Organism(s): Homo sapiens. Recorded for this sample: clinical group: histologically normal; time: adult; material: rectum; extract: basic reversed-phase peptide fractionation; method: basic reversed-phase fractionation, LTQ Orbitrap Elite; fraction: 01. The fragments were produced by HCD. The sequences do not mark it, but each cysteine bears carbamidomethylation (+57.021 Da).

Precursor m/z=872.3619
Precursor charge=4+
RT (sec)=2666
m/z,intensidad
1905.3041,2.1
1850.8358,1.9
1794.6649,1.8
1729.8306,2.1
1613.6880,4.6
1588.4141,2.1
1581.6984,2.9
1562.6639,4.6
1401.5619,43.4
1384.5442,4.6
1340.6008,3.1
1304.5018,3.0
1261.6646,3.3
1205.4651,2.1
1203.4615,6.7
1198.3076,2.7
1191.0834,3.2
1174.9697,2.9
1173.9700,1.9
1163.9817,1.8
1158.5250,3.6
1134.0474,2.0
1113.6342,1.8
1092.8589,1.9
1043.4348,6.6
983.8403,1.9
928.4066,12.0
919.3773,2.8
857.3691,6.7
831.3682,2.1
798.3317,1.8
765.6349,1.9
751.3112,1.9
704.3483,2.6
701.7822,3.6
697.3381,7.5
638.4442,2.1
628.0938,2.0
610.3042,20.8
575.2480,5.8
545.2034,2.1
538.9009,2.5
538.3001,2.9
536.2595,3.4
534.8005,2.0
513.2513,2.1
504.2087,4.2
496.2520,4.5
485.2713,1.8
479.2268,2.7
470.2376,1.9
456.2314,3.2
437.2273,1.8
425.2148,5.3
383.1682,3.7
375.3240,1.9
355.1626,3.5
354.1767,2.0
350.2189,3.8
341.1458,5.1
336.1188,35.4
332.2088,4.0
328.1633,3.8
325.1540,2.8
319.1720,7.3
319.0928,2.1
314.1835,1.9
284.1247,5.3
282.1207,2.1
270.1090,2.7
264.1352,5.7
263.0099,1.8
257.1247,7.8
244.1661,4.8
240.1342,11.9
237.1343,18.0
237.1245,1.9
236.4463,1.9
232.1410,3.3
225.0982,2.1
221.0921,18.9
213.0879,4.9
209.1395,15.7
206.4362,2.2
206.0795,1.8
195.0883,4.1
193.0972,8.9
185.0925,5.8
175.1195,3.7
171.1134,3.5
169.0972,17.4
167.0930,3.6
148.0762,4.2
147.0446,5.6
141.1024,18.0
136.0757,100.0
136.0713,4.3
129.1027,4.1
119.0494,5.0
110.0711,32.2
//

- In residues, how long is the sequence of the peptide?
  33 residues.

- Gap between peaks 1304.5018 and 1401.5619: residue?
  The difference is 97.0601, which corresponds to proline (P), residue mass 97.0528.

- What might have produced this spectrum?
  YGDPAAGQAAHTCFLDTDGHPTCDACSPGHSGR
Probability correct: 99%

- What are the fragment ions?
  136.0757 → immonium Y
1401.5619 → y13
336.1188 → b3
110.0711 → immonium H
610.3042 → y6
221.0921 → b2
141.1024 → int PA-CO
169.0972 → int PA
928.4066 → y9
240.1342 → int PAA
193.0972 → a2
257.1247 → int AGQ
697.3381 → y7
319.1720 → y3
857.3691 → y8
1203.4615 → y11
1043.4348 → y10
185.0925 → int SP
575.2480 → b6
425.2148 → int PAAGQ
284.1247 → int DPA
341.1458 → int GDPA
213.0879 → int DP
1384.5442 → y13-NH3
496.2520 → int PAAGQA
504.2087 → b5
195.0883 → int GH
328.1633 → int AAGQ
175.1195 → y1
167.0930 → int GH-CO
355.1626 → int DPAA
232.1410 → y2
456.2314 → y4
1304.5018 → y12
270.1090 → int GDP
831.3682 → b9
545.2034 → int PTCDA
282.1207 → int GHS
225.0982 → int HS
513.2513 → y5
1173.9700 → y21++
798.3317 → y15++

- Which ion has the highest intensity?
  m/z 136.0757, ion immonium Y, the immonium ion of tyrosine.

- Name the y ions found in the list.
  y1, y2, y3, y4, y5, y6, y7, y8, y9, y10, y11, y12, y13, y15 and y21.

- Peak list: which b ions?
  b2, b3, b5, b6 and b9.